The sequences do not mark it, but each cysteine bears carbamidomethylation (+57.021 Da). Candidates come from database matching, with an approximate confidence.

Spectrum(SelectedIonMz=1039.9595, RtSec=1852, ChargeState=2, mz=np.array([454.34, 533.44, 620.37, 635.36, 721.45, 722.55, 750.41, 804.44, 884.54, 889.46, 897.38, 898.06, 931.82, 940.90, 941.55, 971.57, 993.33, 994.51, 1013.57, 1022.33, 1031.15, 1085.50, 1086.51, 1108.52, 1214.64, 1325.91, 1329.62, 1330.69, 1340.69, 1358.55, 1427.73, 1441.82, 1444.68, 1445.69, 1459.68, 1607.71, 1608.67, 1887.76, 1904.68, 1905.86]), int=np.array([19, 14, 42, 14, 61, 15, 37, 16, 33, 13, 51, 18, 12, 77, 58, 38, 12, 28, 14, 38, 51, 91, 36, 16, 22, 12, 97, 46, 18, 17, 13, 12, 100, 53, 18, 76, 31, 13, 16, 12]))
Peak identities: 1444.68: y12+; 1329.62: y11+; 1085.50: y9+; 940.90: y15++; 1607.71: y13+; 721.45: y6+; 1445.69: y12+ M+1; 897.38: y14++; 1031.15: parent-H2O++; 1330.69: y11+ M+1; 620.37: y5+; 971.57: y8+; 750.41: b6+; 1086.51: y9+ M+1; 884.54: y7+; 1608.67: y13+ M+1; 994.51: b8+; 1214.64: y10+; 454.34: b4-H2O+; 1340.69: b11-H2O+; 1459.68: b12+; 1358.55: b11+; 804.44: y13++; 1108.52: b9+; 722.55: y6+ M+1; 533.44: y4+; 635.36: b5+; 1427.73: y12-NH3+; 1887.76: b16-NH3+
Proposed peptide: VVSWYDN[Deamidated]ENSYTSQMVR [80%]; else VVSWYDNEN[Deamidated]SYTSQMVR [15%]
Positional isomers that this scan does not fully resolve.
Neutral mass: 2077.904 Da

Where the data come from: This one is from Eubacterium limosum. Peptides were generated by digestion with trypsin. The mass spectrometer was Orbitrap Fusion. The fragment scans are low resolution (about ±0.5 m/z).